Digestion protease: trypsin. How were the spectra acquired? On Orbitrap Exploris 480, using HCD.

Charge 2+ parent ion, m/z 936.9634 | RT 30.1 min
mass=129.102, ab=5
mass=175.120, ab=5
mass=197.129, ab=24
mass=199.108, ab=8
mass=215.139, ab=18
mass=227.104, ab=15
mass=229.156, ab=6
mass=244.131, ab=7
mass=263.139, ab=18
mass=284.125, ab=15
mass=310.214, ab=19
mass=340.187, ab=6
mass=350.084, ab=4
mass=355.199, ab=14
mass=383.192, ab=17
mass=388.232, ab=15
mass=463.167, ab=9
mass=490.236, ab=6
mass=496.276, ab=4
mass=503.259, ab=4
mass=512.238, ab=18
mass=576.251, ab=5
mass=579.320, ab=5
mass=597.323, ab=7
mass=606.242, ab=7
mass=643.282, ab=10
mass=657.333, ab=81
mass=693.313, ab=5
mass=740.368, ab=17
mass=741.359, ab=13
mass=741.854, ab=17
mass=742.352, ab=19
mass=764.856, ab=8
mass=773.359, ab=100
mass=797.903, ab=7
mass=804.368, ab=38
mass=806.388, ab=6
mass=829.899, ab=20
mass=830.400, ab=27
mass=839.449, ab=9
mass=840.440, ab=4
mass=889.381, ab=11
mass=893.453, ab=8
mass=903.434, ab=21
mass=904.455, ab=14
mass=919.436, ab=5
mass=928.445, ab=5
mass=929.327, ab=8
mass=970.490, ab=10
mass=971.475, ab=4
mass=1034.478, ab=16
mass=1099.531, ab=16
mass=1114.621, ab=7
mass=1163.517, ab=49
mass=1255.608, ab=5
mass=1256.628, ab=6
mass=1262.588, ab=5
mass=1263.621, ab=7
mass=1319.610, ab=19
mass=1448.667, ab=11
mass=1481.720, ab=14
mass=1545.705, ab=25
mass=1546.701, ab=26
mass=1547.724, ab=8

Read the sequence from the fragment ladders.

Precursor m/z 936.9634, charge 2+, neutral mass 1871.912 Da.

y-ion ladder, read starting at the C-terminus, from H2O plus a proton (19.018):
y1 175.120: +156.102 = R
y3 388.232: +213.112 = a gap that could be G + R, or N + V
y4 503.259: +115.027 = D
y6 657.333: +154.074 = a gap that could be G + P
y7 804.368: +147.035 = M(+15.99)
y8 903.434: +99.066 = V
y9 1034.478: +131.044 = M
y10 1163.517: +129.039 = E
y11 1262.588: +99.071 = V
y12 1319.610: +57.022 = G
y13 1448.667: +129.057 = E
y14 1545.705: +97.038 = P
Going from the last y ion to the whole peptide (MH+): 327.21 = an unread stretch

From a start of one proton (1.007), the b ions read from the N-terminal end:
b2 215.139: +214.132 = a gap that could be L/I + T
b ion 839.449: +624.310 = an unread stretch
b ion 970.490: +131.041 = M

Given the precursor mass, the b ion at 215.139 and the y ion at 1545.705 break bonds that are 113.08 apart: L/I

Putting the steps together: [gap 214.132]LPEGVEMVM(ox)[gap 154.074]D[gap 213.112]R. This is not a full sequence. Leu and Ile weigh the same, so both are written L.

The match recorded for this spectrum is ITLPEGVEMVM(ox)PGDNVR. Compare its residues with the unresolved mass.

214.132 = IT (calculated 214.132)
154.074 = PG (calculated 154.074)
213.112 = NV (calculated 213.111)
The whole peptide comes to 1871.912 Da, against 1871.912 measured.

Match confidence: 0.99
What each peak is: 175.120 (y(1)), 197.129 (b(2)-H2O), 199.108 (int. PE-CO), 215.139 (b(2)), 227.104 (int. PE), 284.125 (int. PEG), 310.214 (b(3)-H2O), 340.187 (int. LPE), 383.192 (int. PEGV), 388.232 (y(3)), 503.259 (y(4)), 512.238 (int. PEGVE), 657.333 (y(6)), 740.368 (y(7)-CH4SO), 741.359 (y(14)-CH4SO(2+)), 741.854 (y(14)-CH4SO(2+) isotope), 742.352 (y(14)-CH4SO(2+) 2nd isotope), 764.856 (y(14)-NH3(2+)), 773.359 (y(14)(2+)), 797.903 (y(15)-CH4SO(2+)), 804.368 (y(7)), 829.899 (y(15)(2+)), 830.400 (y(15)(2+) isotope), 839.449 (b(8)), 903.434 (y(8)), 928.445 (precursor-NH3(2+)), 970.490 (b(9)), 1034.478 (y(9)), 1163.517 (y(10)), 1255.608 (y(12)-CH4SO), 1262.588 (y(11)), 1319.610 (y(12)), 1448.667 (y(13)), 1545.705 (y(14)), 1546.701 (y(14) isotope)